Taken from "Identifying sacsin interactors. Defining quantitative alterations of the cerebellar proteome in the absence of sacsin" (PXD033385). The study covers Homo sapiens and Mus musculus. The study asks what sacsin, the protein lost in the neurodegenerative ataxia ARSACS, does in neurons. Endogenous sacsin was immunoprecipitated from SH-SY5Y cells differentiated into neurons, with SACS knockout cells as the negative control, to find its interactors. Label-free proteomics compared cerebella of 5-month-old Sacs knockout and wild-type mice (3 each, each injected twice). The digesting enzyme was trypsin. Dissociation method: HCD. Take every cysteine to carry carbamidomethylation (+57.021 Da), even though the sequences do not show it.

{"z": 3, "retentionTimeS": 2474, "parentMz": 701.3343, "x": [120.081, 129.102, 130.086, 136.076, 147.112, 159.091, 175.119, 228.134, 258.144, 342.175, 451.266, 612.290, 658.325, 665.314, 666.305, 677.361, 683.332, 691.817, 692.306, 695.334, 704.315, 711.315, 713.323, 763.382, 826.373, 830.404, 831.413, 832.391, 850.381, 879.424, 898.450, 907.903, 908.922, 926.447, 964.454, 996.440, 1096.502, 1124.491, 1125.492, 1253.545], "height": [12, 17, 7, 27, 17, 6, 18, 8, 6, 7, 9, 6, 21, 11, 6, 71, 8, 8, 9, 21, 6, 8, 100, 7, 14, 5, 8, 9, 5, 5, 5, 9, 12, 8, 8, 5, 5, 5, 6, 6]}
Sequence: ERYFDRINESDPEYLR (prob. 90%)
PTMs: none
Formula: C92H136N26O31
Calculated monoisotopic mass: 2100.9865 Da
Error: -2.6 ppm
Bond coverage: 8 of 15
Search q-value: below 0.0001
Protein: Gamma-adducin (Add3, Q9QYB5)
Measured neutral mass: 2100.981 Da
Residues whose order the peaks leave open: Y3-D5, R6-E9, S10-D11, P12-E13
Peak labels:
b11++	713.32
y5	677.36
immonium Y	136.08
precursor-H2O+++	695.33
y15+++	658.33
y1	175.12
b13++	826.37
y14++	908.92
immonium F	120.08
y3	451.27
b14++	907.90
b5	711.32
IN internal	228.13
b15++	964.45
b11-H2O++	704.32
b9++	612.29
b6-NH3	850.38
y7	879.42